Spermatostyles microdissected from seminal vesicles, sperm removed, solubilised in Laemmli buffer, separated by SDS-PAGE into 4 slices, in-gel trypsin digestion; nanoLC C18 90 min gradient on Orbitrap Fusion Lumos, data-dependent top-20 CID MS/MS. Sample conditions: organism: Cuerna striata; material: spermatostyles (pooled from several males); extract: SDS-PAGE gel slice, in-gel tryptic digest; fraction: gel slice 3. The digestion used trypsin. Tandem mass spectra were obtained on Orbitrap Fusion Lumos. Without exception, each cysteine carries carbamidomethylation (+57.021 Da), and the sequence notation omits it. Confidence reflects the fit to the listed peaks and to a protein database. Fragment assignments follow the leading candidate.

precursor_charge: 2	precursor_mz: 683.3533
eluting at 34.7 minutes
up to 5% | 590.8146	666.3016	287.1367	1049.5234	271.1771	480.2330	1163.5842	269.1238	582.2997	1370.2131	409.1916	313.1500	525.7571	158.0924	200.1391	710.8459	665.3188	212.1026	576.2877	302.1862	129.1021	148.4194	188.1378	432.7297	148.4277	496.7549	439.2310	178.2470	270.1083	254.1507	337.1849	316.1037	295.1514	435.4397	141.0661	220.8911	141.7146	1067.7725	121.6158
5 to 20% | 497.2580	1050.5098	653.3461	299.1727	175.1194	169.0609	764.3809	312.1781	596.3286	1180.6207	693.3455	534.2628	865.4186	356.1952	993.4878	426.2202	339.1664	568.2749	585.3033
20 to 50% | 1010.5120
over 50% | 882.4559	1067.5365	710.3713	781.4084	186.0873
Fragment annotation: 158.0924 a2 | 169.0609 b2-NH3 | 175.1194 y1 | 186.0873 b2 | 269.1238 internal GQT-H2O | 271.1771 a3 | 287.1367 internal GQT | 295.1514 y2-NH3 | 299.1727 b3 | 312.1781 y2 | 339.1664 b4-NH3 | 356.1952 b4 | 409.1916 y3-NH3 | 426.2202 y3 | 432.7297 y9-H2O^2 | 480.2330 y4-NH3 | 496.7549 y10-H2O^2 | 497.2580 y4 | 525.7571 y11-NH3^2 | 568.2749 b6-NH3 | 582.2997 y12-NH3^2 | 585.3033 b6 | 590.8146 y12^2 | 596.3286 y5 | 653.3461 y6 | 693.3455 y7-NH3 | 710.3713 y7 | 764.3809 y8-NH3 | 781.4084 y8 | 865.4186 y9-NH3 | 882.4559 y9 | 993.4878 y10-NH3 | 1010.5120 y10 | 1049.5234 y11-H2O | 1050.5098 y11-NH3 | 1067.5365 y11 | 1163.5842 y12-NH3 | 1180.6207 y12
Putative IDs:
* ANIGQTAGGVANHR | 0.99
Chemical formula: C55H92N22O19
Error: +0.8 ppm
Bonds covered: 12 of 13
From protein: NADP-dependent oxidoreductase domain-containing protein (g.36223, A0A1B6FRX0)
Position in protein: 126-139